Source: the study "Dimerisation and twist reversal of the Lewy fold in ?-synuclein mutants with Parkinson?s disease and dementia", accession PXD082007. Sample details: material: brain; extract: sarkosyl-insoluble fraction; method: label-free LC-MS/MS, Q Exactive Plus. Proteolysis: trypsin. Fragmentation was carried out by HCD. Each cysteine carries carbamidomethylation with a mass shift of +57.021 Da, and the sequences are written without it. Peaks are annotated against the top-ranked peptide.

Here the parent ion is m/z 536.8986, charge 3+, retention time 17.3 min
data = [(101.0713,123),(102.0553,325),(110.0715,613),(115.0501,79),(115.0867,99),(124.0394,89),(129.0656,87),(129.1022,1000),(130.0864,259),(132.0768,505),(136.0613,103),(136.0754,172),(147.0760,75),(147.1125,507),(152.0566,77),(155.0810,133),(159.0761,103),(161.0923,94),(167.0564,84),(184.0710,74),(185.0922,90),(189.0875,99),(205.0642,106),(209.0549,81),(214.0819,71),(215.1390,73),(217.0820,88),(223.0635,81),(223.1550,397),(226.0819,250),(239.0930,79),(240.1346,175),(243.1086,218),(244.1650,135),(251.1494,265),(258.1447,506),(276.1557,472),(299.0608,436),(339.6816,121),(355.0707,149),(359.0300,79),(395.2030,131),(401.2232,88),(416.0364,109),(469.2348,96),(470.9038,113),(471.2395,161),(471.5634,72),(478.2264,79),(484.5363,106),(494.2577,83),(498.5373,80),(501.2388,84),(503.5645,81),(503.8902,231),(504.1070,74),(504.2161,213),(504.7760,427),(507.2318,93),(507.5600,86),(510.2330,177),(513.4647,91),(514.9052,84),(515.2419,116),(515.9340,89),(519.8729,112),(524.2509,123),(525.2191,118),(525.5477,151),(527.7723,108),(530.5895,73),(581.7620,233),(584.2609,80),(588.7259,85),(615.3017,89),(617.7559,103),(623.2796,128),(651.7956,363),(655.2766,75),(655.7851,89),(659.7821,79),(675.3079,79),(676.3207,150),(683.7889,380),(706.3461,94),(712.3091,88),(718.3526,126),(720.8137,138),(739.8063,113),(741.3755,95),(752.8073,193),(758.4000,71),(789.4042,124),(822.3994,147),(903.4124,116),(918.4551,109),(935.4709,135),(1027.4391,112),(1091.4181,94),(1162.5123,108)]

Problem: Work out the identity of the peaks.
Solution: immonium Q 101.0713 | immonium E 102.0553 | y1-H2O 129.1022 | y1-NH3 130.0864 | y1 147.1125 | b2-NH3 226.0819 | b2 243.1086 | y2-H2O 258.1447 | y2 276.1557 | y6^2+ 395.2030 | y8-H2O^2+ 515.2419 | y8^2+ 524.2509 | y9^2+ 581.7620 | y10-CH4SO^2+ 623.2796 | y10^2+ 655.2766 | y5 676.3207 | y11^2+ 683.7889 | y6 789.4042 | y7 918.4551 | y9 1162.5123

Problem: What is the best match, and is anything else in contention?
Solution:
1) NQGM(ox)DEELERDEK (high)

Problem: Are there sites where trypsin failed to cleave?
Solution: Uncut after R10; total 1.

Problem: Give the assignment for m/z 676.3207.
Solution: m/z 676.3207 is due to y5, that is, the last 5 residues (ERDEK), charge 1+.

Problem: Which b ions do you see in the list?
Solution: b2.